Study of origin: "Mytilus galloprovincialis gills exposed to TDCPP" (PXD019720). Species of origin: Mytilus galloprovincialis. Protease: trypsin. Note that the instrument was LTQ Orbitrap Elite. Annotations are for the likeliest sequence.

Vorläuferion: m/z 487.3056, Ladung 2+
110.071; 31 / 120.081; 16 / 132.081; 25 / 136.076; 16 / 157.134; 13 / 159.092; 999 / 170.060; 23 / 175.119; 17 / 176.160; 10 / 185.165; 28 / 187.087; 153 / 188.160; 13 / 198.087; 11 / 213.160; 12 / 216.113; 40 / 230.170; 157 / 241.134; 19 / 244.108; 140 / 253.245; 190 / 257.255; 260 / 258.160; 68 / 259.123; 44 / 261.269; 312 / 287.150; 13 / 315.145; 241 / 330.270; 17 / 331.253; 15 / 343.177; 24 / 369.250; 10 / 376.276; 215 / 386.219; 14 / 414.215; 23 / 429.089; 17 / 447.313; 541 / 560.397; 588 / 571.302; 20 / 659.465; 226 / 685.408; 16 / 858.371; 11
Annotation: y1 376.28, y2 447.31, y3 560.40, y4 659.47, b3 315.15, b4 414.22, a3 287.15, a4 386.22, int(VL-CO) 185.17, int(VL) 213.16, int(GW-CO) 216.11, int(GW) 244.11, int(GWV) 343.18, immonium W 159.09, tag ion 230.17
Suggested sequence: AGWVLAK(+229.16)
How sure: probable
Modifications: a TMT 6/10/11-plex tag on K7
Molecular formula: C44[13C]4H77N10[15N]O10
Calculated monoisotopic mass: 972.5959 Da
Mass error: +0.7 ppm
Bonds covered: 4 of 6